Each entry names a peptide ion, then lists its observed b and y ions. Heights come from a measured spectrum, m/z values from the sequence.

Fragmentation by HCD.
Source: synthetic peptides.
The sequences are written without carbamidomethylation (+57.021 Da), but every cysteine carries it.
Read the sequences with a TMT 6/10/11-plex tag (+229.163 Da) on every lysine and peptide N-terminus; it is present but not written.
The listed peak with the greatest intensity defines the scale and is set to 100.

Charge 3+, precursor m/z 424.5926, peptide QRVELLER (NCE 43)
175.119 100 y1
257.669 24 b2^2
304.162 17 y2
307.203 4 b3^2
358.229 47 b1
371.724 82 b4^2
417.246 29 y3
428.266 18 b5^2
457.775 3 y7^2
484.808 5 b6^2
514.330 1 b2
530.330 25 y4
549.329 4 b7^2
659.372 16 y5
742.441 5 b4
758.441 10 y6
855.525 3 b5
914.542 1 y7

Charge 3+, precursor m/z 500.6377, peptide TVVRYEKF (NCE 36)
166.086 15 y1
331.218 30 b1
343.232 36 b4^2
424.763 5 b5^2
430.286 100 b2
489.285 32 b6^2
523.344 82 y2
529.355 45 b3
535.813 9 y6^2
585.348 24 y7^2
652.387 45 y3
815.450 52 y4
977.562 10 b6

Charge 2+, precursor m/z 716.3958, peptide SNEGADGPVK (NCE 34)
317.202 9 b1
376.276 31 y1
431.245 6 b2
560.288 18 b3
572.397 8 y3
617.309 4 b4
629.418 100 y4
688.346 8 b5
744.445 7 y5
803.373 92 b6
815.482 3 y6
860.395 7 b7
872.504 13 y7
957.448 3 b8
1001.547 4 y8
1056.516 10 b9
1115.589 3 y9

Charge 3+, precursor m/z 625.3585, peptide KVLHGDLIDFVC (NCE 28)
179.048 84 y1
278.117 21 y2
425.185 2 y3
468.823 3 b4^2
554.848 13 b6^2
611.390 14 b7^2
667.932 19 b8^2
725.445 100 b9^2
798.979 87 b10^2
848.514 36 b11^2